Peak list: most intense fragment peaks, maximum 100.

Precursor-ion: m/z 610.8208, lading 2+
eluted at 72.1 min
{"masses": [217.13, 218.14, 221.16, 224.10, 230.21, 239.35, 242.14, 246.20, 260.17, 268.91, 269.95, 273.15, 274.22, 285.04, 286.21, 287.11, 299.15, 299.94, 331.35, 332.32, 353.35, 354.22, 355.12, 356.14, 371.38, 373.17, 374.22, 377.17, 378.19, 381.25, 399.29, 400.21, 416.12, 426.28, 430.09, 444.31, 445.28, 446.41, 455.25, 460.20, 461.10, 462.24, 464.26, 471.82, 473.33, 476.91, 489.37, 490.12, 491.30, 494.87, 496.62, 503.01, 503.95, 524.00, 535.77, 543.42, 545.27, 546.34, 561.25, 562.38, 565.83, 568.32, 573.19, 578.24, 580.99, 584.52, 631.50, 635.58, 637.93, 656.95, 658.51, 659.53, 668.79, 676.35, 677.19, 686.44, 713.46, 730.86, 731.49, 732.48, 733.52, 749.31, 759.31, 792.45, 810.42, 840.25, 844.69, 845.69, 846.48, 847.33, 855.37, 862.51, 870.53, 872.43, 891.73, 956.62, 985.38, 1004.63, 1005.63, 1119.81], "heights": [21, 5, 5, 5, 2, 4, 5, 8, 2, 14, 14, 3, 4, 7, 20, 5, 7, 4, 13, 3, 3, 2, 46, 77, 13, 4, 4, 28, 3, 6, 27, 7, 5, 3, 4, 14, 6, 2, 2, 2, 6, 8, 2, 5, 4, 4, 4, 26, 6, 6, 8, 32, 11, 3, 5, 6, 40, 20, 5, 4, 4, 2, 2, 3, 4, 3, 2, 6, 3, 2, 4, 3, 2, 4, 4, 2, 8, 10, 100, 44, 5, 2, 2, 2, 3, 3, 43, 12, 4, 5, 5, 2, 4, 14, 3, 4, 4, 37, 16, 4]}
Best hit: TDC[+57.0215]IWTILAK
Certainty: 99%
Runners-up: none found
Molecular formula: C55H89N13O16S | Monoisotopic mass: 1219.6271 Da | Order taken from the database: T1-D2, L8-K10
Fragment ions: 331.35 y3, 444.31 y4, 545.27 y5, 731.49 y6, 844.69 y7, 1004.63 y8, 503.01 y8²⁺, 217.13 b2, 377.17 b3, 490.12 b4, 676.35 b5, 713.46 y6-H2O, 759.31 b6-H2O, 872.43 b7-H2O, 462.24 a4, 378.19 b3+i, 491.30 b4+i, 732.48 y6+i, 845.69 y7+i, 1005.63 y8+i

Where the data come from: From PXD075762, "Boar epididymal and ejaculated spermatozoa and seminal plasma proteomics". Material from Sus scrofa domesticus was analysed. Sample details: strain: Pietrain; material: ejaculated spermatozoa; health: mature fertile; fraction: gel band 18; extract: SDS extraction, SDS-PAGE in-gel tryptic digest. For digestion, trypsin was used. Mass spectrometer LTQ Orbitrap Velos, fragmentation CID. MS2 resolution: low (0.5 m/z tolerance).